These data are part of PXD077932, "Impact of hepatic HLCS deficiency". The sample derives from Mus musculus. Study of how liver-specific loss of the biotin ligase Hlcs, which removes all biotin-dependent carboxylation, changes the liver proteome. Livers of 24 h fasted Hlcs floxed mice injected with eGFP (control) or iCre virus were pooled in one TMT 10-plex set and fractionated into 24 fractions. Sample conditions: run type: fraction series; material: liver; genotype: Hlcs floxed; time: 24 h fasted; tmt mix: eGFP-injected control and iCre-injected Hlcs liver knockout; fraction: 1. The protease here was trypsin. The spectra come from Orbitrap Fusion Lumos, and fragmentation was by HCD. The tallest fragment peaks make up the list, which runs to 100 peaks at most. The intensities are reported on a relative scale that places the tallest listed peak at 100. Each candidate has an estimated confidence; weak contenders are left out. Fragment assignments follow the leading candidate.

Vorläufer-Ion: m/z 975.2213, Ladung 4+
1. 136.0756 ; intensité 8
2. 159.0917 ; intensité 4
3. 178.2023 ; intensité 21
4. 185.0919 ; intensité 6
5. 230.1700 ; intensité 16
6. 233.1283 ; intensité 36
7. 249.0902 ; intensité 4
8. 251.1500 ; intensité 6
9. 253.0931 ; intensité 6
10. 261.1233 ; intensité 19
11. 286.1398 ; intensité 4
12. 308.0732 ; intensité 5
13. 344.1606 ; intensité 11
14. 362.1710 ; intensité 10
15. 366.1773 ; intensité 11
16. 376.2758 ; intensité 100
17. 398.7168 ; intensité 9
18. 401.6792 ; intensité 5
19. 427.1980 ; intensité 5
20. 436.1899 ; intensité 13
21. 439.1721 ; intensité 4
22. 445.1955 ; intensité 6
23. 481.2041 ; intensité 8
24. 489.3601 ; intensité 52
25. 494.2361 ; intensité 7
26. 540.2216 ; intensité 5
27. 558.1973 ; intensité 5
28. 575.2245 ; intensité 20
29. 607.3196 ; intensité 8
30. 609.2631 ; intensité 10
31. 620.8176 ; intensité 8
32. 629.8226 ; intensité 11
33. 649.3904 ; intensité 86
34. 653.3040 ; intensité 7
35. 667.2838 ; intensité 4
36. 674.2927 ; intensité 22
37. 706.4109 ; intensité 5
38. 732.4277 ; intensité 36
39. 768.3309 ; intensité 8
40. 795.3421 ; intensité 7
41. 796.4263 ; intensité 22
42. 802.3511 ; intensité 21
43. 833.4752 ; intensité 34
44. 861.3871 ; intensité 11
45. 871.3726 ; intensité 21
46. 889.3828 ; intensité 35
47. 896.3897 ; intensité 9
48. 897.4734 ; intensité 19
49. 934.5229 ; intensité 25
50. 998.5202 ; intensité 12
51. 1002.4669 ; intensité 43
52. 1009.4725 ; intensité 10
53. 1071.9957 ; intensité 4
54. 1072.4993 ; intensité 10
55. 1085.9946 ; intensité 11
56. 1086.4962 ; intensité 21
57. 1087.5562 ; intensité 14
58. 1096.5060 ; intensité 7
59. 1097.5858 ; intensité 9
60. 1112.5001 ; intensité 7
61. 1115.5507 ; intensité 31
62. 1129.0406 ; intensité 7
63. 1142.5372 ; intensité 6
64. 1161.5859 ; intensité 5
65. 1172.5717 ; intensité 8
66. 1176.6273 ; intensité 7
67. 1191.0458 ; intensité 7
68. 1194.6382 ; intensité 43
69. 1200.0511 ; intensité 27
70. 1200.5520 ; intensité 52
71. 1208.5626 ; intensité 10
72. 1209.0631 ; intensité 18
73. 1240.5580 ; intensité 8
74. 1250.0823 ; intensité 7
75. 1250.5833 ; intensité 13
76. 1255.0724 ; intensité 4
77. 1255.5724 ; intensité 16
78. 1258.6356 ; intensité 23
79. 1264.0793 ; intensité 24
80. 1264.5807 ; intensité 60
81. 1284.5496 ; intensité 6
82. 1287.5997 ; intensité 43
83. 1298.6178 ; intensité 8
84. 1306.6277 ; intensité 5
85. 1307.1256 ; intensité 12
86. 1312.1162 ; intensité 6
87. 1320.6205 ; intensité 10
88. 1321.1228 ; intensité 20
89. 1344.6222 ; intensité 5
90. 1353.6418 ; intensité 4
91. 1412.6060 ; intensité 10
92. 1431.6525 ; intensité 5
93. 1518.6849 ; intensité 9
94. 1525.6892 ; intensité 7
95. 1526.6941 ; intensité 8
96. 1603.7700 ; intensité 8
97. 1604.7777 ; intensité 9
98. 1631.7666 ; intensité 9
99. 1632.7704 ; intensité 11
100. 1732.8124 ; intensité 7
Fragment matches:
- y(1) +K[TMT6plex], 376.28
- y(2) +I, 489.36
- y(3) +C[Carbamidomethyl], 649.39
- y(4) +M[Oxidation], 796.43
- y(4)++, 398.72
- y(5) +T, 897.47
- y(6) +T, 998.52
- y(7) +Y, 1161.59
- y(8) +P, 1258.64
- y(8)++, 629.82
- b(4), 575.22
- b(5) +V, 674.29
- b(6) +Q, 802.35
- b(6)++, 401.68
- b(7) +S, 889.38
- b(7)++, 445.20
- b(8) +L, 1002.47
- b(9) +L, 1115.55
- b(10) +G, 1172.57
- b(11) +D, 1287.60
- b(12) +G, 1344.62
- b(13) +S, 1431.65
- b(14) +S, 1518.68
- b(15) +I, 1631.77
- b(16) +T, 1732.81
- b(19)++ +WDH, 1085.99
- b(20)++ +L, 1142.54
- b(21)++ +D, 1200.05
- b(22)++ +Q, 1264.08
- b(23)++ +I, 1320.62
- y(4)-CH4SO, 732.43
- y(5)-CH4SO, 833.48
- y(6)-CH4SO, 934.52
- y(7)-CH4SO, 1097.59
- y(8)-CH4SO, 1194.64
- y(8)-H2O++, 620.82
- b(4)-NH3, 558.20
- b(7)-H2O, 871.37
- b(7)-H2O++, 436.19
- b(21)-H2O++, 1191.05
- b(22)-H2O++, 1255.07
- b(22)-NH3++, 1255.57
- b(23)-NH3++, 1312.12
- a(7), 861.39
- a(9), 1087.56
- a(15), 1603.77
- PY-CO internal, 233.13
- TM[Oxidation] internal, 249.09
- HL internal, 251.15
- DH internal, 253.09
- PY internal, 261.12
- LGD internal, 286.14
- M[Oxidation]C[Carbamidomethyl] internal, 308.07
- PYT-H2O internal, 344.16
- PYT internal, 362.17
- DHL internal, 366.18
- WDH internal, 439.17
- DHLD internal, 481.20
- HLDQ internal, 494.24
- TWDH internal, 540.22
- immonium Y, 136.08
- immonium W, 159.09
- whole tag, 230.17
- b(19)++ iso1, 1086.50
- b(21)++ iso1, 1200.55
- b(22)++ iso1, 1264.58
- b(23)++ iso1, 1321.12
- a(15) iso1, 1604.78
- b(15) iso1, 1632.77
Shortlist:
* C[Carbamidomethyl]REEVQSLLGDGSSITWDHLDQIPYTTM[Oxidation]C[Carbamidomethyl]IK[TMT6plex] 99%
PTMs: carbamidomethylation on C1, oxidation on M28, carbamidomethylation on C29 and a TMT 6/10/11-plex tag on K31
Monoisotopic mass: 3896.8586 Da
Order taken from the database: C1-E4, W17-H19